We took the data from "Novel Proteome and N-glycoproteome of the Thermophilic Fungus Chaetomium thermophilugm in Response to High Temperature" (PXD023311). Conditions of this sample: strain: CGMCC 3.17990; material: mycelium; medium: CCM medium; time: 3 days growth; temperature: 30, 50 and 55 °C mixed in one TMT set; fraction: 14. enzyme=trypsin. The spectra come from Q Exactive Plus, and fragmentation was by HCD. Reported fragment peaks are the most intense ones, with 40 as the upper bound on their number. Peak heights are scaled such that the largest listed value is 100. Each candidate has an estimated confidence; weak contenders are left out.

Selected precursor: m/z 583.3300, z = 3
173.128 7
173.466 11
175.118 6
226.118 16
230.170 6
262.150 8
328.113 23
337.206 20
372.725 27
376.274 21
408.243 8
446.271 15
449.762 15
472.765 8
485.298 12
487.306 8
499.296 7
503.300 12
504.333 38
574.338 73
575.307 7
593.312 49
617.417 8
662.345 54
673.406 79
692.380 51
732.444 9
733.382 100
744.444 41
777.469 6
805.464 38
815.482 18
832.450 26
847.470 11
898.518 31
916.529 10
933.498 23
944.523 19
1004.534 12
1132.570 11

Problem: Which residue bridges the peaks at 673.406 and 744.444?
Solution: The peaks are 71.038 apart, matching alanine (A) with residue mass 71.037.

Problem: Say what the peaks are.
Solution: y1 175.118, intact tag 230.170, y2 262.150, y4 446.271, b3 503.300, b4 574.338, y6 662.345, b5 673.406, y7 733.382, b6 744.444, b7 815.482, y8 832.450, b8-18 898.518, b8 916.529, y9 933.498, y10 1004.534

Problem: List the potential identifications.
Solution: (tmt)-TTAAVAATVASEALSR (near certain, 99%)

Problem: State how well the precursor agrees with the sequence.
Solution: Expected m/z 583.3299; deviation +0.2 ppm.

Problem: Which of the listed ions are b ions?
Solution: b3, b4, b5, b6, b7 and b8.

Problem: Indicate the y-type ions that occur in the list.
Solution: y1, y2, y4, y6, y7, y8, y9 and y10.